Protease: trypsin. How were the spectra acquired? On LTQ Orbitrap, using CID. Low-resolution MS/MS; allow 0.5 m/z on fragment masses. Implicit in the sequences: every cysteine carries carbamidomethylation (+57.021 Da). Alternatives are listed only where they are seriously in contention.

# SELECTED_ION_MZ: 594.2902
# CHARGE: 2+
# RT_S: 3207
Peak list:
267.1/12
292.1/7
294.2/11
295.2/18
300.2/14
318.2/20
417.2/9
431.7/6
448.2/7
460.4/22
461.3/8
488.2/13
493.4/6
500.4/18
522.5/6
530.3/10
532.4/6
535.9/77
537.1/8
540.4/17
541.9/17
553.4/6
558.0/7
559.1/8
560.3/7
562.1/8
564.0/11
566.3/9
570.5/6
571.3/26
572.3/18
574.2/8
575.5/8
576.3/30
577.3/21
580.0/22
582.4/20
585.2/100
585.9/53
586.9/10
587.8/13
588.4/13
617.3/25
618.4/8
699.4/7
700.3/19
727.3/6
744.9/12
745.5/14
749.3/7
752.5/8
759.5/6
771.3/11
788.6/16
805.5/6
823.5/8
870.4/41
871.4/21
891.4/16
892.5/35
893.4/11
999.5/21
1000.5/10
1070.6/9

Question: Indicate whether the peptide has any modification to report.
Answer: None to report.

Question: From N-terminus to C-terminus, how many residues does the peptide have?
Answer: Length: 11 residues.

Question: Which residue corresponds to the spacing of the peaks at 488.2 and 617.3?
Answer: Subtraction gives 129.1, which matches the residue mass of glutamate (E) (129.0).

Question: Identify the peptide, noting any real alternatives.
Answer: LQEAEEAVEAV
Conf.: firm, 99%

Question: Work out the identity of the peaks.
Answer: 300.2 y3-H2O+, 318.2 y3+, 417.2 y4+, 488.2 y5+, 553.4 b5-H2O+, 571.3 b5+, 585.2 precursor-H2O++, 617.3 y6+, 618.4 y6+ 13C, 700.3 b6+, 771.3 b7+, 870.4 b8+, 871.4 b8+ 13C, 999.5 b9+, 1000.5 b9+ 13C, 1070.6 b10+

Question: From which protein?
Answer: Myosin-7 (MYH7, P12883), residues 1397 to 1407.

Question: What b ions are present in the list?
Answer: b5, b6, b7, b8, b9 and b10.